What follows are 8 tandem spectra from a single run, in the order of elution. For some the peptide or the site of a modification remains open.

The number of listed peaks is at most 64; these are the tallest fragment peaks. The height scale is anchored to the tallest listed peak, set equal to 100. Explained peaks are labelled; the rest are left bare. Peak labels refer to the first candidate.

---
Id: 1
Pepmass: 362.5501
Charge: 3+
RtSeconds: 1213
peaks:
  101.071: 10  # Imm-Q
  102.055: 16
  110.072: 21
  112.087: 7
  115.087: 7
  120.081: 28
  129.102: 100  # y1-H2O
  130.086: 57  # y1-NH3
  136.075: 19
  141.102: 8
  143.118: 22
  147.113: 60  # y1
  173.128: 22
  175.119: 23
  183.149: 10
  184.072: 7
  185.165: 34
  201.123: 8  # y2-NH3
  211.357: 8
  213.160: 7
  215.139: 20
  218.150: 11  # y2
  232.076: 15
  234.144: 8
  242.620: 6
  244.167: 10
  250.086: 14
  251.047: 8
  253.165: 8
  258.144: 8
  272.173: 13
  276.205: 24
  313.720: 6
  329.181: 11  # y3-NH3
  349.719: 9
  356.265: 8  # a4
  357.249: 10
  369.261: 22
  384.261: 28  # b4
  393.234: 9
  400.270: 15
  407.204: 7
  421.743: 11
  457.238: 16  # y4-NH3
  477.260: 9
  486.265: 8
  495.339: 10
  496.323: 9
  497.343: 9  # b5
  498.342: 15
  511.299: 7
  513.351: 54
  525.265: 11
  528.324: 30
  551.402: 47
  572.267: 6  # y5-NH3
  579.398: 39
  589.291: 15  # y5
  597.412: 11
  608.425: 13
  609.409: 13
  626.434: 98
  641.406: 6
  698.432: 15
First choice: KVVGLDQQAK (prob. 90%)
Protein's organism: Mus musculus
Order not fixed by the main ion series: K1-G4, D6-Q8

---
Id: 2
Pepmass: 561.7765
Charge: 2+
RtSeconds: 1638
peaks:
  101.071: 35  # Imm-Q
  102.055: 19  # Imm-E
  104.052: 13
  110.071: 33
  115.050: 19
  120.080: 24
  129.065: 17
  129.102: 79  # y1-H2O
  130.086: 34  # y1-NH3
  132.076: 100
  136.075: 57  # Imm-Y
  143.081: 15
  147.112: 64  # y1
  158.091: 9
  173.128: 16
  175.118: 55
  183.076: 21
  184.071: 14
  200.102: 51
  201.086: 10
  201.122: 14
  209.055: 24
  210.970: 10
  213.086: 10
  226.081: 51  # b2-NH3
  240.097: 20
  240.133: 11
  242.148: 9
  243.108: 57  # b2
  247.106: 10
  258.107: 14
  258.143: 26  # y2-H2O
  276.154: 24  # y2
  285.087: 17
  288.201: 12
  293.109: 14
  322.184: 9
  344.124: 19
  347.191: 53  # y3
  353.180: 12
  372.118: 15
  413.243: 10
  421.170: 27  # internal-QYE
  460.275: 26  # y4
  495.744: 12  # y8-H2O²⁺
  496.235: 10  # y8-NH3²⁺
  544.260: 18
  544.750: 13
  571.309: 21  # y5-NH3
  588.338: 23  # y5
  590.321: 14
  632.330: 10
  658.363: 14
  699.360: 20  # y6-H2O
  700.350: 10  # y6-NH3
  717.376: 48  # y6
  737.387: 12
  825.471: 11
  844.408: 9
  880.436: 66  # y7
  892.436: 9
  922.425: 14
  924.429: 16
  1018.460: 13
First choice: NQYEQLAEK (prob. 99%)
Protein's organism: Mus musculus
Order not fixed by the main ion series: N1-Q2

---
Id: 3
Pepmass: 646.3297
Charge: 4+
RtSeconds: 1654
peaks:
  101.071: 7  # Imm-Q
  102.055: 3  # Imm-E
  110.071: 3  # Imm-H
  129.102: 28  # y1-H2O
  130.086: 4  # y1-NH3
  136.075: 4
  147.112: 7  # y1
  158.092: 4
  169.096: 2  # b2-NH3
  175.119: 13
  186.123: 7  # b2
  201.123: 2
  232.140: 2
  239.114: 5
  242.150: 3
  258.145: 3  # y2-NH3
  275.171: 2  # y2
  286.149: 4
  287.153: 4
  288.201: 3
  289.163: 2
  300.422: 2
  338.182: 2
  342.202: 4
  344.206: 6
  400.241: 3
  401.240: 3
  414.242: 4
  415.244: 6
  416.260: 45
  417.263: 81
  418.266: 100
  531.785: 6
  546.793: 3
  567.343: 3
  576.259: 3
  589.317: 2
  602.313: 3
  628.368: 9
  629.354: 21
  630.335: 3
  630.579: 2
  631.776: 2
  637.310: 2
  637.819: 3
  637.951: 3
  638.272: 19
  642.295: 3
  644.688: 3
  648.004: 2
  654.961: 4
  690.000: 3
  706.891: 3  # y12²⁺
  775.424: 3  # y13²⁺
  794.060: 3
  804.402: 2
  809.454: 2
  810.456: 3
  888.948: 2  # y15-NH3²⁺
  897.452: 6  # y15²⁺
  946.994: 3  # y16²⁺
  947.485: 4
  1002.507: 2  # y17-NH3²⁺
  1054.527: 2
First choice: GKQTM(ox)QVDEHARPQTTLEQLQK (prob. 90%)
Protein's organism: Mus musculus
Order not fixed by the main ion series: G1-K2, Q3-Q6, D8-E9, A11-L20

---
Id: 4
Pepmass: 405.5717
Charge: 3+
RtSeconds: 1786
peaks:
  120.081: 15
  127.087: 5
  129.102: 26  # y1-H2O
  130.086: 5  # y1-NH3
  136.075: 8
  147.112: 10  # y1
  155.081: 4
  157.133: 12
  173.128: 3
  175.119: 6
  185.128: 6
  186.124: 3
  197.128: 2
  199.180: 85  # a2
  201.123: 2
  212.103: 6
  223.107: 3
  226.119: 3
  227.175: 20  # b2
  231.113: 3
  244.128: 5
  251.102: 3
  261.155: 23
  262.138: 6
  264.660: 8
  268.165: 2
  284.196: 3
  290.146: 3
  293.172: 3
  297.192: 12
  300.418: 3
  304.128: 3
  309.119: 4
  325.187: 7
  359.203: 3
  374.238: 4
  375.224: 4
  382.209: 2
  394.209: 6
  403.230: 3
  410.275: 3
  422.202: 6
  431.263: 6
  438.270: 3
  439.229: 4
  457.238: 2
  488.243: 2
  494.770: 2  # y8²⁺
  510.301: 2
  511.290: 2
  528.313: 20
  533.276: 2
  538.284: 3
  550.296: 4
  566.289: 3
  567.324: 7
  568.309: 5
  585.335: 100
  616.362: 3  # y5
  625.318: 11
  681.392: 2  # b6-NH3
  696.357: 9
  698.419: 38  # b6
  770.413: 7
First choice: LIDEKVQELK (prob. 80%)
Likely co-fragmented peptide: ILGPGLNK (2+, m/z 406.26): 261.155 (y2); 284.196 (b3); 374.238 (y3); 431.263 (y4); 438.270 (b5); 528.313 (y5); 585.335 (y6)

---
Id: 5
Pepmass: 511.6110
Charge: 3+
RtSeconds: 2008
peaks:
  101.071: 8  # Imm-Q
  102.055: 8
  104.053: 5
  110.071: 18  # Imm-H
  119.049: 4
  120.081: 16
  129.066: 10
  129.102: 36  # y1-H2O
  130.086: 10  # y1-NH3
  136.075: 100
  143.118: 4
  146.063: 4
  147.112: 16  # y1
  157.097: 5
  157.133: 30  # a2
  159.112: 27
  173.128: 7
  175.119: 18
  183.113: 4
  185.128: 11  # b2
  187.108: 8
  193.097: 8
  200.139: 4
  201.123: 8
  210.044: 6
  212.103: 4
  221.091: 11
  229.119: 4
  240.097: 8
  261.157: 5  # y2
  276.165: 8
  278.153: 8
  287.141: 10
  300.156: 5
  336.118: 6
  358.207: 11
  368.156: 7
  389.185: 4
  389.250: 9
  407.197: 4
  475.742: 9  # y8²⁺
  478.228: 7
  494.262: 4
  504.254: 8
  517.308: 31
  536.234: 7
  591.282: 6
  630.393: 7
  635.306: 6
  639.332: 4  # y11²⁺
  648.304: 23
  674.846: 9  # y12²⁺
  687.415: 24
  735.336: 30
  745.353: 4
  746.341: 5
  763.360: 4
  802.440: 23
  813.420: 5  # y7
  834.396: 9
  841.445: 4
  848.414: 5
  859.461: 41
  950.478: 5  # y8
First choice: ALADLVHSHIQSNK (prob. 90%)
Protein's organism: Mus musculus
Order not fixed by the main ion series: A1-L2, D4-V6, S8-S12

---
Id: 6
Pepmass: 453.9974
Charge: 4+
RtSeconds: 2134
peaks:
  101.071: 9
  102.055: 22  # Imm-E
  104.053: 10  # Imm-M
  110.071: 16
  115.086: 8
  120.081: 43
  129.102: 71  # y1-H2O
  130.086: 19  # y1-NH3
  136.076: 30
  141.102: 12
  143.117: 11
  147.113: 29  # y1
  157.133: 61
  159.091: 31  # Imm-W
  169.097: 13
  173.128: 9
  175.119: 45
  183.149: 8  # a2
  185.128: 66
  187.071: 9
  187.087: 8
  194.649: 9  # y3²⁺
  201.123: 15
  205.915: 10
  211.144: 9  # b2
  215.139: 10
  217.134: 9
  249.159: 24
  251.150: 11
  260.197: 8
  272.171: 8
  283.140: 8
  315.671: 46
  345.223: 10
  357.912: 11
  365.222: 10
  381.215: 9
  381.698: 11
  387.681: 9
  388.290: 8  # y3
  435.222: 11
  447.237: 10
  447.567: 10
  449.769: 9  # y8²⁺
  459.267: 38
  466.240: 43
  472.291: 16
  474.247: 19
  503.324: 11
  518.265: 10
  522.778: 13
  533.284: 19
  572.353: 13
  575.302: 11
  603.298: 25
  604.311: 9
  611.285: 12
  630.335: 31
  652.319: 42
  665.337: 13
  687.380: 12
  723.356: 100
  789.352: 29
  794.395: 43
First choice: LPM(ox)NKEWPANLDLKK (prob. 90%)
Protein's organism: Mus musculus
Order not fixed by the main ion series: L1-P2, M3-W7, P8-D12, L13-K14
Likely co-fragmented peptide: LAAWYQR (2+, m/z 454.24): 175.119 (y1); 185.128 (b2); 466.240 (y3); 652.319 (y4); 723.356 (y5); 794.395 (y6)

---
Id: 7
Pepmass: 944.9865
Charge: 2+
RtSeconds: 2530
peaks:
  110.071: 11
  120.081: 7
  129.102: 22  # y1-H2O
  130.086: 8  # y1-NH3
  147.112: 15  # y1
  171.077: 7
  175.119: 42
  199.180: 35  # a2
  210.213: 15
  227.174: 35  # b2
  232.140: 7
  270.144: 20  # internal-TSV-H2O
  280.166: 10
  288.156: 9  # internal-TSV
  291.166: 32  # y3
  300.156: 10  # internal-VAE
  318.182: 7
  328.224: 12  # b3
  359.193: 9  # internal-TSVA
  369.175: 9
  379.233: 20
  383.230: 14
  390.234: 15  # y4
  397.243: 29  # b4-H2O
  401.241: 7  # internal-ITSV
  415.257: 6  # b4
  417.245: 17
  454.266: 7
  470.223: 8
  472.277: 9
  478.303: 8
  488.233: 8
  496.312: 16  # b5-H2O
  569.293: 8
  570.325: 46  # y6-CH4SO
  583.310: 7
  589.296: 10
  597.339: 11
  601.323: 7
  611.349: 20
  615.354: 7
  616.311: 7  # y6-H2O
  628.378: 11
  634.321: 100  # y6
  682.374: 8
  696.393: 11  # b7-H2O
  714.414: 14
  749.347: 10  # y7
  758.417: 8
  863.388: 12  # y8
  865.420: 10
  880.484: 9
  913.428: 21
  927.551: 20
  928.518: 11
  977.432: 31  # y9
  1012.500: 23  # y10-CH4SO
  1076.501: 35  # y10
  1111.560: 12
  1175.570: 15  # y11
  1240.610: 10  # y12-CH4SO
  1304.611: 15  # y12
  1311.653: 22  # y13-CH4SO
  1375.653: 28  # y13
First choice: LITSVAEVVNNDPM(ox)VGSK (prob. 99%)
Protein's organism: Mus musculus
Order not fixed by the main ion series: P13-M14, G16-S17

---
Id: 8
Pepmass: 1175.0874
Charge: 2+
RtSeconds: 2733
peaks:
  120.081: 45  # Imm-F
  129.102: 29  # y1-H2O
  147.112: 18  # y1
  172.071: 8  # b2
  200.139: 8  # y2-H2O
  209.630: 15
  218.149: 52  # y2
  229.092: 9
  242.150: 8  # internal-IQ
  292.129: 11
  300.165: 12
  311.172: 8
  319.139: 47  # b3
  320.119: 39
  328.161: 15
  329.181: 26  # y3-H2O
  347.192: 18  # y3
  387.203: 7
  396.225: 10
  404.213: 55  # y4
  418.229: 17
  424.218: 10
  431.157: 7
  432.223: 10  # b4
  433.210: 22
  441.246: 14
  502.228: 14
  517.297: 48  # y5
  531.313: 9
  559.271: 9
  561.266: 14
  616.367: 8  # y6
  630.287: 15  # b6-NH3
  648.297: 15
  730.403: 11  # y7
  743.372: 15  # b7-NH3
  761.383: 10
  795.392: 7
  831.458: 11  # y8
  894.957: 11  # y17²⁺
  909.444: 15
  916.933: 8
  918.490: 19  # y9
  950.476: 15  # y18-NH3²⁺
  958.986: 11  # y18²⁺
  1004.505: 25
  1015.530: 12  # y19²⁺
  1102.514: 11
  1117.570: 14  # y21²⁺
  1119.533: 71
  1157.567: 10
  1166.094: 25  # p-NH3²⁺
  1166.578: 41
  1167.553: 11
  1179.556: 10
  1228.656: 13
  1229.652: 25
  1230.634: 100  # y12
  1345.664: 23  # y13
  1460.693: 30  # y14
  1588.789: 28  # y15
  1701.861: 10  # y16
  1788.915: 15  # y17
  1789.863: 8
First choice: NGFIQSLKDDPSQSTNVLGEAK selected as M+1 (prob. 90%)
Order not fixed by the main ion series: P11-Q13

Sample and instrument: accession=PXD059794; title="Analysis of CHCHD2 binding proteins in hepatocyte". Sample origin: Mus musculus. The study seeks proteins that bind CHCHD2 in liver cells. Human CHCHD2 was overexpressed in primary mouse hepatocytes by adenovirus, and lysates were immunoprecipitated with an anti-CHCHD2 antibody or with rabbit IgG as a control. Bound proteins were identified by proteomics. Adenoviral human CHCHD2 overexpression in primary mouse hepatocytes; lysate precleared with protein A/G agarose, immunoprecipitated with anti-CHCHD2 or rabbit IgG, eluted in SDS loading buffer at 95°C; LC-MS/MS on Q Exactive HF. Conditions of this sample: material: primary hepatocytes; genotype: overexpression of human CHCHD2 (adenovirus); extract: co-immunoprecipitation eluate. Peptides were produced with trypsin as the protease. Spectra from Q Exactive HF.